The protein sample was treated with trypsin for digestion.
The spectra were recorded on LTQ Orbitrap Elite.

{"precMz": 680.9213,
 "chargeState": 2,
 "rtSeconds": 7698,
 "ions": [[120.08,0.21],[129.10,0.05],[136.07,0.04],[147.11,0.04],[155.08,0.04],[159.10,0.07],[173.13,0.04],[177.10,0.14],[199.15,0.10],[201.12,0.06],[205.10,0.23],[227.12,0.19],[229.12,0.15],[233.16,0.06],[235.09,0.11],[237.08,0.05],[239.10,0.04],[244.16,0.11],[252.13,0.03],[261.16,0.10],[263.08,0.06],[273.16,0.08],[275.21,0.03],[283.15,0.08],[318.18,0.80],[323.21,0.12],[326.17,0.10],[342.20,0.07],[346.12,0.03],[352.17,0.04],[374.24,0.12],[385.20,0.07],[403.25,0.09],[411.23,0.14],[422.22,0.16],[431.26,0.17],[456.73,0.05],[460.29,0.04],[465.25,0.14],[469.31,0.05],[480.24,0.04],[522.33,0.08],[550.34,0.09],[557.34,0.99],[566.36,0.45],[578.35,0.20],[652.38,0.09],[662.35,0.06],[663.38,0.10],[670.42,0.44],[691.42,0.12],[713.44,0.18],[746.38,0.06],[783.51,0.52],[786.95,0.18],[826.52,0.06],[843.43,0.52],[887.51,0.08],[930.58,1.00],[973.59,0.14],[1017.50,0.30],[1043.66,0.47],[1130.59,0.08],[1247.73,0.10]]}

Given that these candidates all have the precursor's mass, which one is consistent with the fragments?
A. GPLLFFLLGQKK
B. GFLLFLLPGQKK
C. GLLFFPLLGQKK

B, that is, GFLLFLLPGQKK.

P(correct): 0.99
Explained peaks: y8 at 930.58, y5 at 557.34, b3 at 318.18, y7 at 783.51, y9 at 1043.66, y6 at 670.42, b2 at 205.10, immonium F at 120.08, b4 at 431.26, internal-PGQK at 411.23, a2 at 177.10, b6 at 691.42, internal-FLL at 374.24, internal-FL at 261.16, y9^2 at 522.33, internal-FL-CO at 233.16, y1-H2O at 129.10, internal-PG at 155.08, y1 at 147.11, y4 at 460.29, y2 at 275.21